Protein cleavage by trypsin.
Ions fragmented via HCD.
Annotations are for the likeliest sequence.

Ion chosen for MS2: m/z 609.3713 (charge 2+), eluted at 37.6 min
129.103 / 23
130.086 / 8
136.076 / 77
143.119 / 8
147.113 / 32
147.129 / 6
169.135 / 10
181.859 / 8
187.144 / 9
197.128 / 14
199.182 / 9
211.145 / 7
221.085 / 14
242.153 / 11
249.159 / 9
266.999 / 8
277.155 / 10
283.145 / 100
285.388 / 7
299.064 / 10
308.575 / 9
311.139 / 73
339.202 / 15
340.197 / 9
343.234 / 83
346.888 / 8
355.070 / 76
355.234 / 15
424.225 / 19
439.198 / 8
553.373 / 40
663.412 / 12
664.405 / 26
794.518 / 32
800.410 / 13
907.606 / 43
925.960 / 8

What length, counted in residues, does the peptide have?
10 residues.

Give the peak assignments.
129.103: y(1)-H2O | 130.086: y(1)-NH3 | 136.076: Y immonium | 147.113: y(1) | 169.135: PV-CO internal | 197.128: PV internal | 211.145: PI internal | 242.153: LQ internal | 249.159: YI-CO internal | 277.155: YI internal | 283.145: a(2) | 311.139: b(2) | 339.202: LQP internal | 343.234: y(3) | 355.234: ILQ internal | 424.225: b(3) | 553.373: y(5) | 664.405: y(6)-NH3 | 794.518: y(7) | 907.606: y(8)

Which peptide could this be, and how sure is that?
FYILQPIPVK (99%)

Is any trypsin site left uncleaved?
There are none.